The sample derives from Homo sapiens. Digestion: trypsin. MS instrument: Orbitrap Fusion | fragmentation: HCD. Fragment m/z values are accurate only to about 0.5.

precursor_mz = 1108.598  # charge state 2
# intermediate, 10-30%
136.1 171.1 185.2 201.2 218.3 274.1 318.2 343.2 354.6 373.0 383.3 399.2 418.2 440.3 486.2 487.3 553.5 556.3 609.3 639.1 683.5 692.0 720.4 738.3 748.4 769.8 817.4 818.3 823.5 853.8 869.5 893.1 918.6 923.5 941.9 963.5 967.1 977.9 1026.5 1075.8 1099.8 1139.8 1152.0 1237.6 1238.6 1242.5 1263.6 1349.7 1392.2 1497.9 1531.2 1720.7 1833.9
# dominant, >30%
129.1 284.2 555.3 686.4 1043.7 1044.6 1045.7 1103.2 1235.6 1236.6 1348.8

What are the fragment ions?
[(129.1, "y1-H2O"), (171.1, "b2"), (201.2, "y2-NH3"), (218.3, "y2"), (284.2, "b3"), (383.3, "b4"), (418.2, "y4"), (555.3, "y5"), (556.3, "y5 M+1"), (609.3, "b6-NH3"), (686.4, "y6"), (738.3, "b7-NH3"), (823.5, "y7"), (918.6, "y8-H2O"), (967.1, "y17++"), (1099.8, "parent-H2O++"), (1235.6, "y11"), (1236.6, "y11 M+1"), (1263.6, "b12-NH3"), (1348.8, "y12"), (1349.7, "y12 M+1"), (1833.9, "y16")]

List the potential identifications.
GLLVNEEILGNQIHMHVTAK
Certainty: 0.99
Runners-up: none close

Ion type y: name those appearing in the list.
y2, y4, y5, y6, y7, y11, y12, y16 and y17.

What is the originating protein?
Translation initiation factor eIF2B subunit epsilon (EIF2B5, Q13144), residues 275 to 294.

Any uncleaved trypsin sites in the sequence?
The peptide contains none.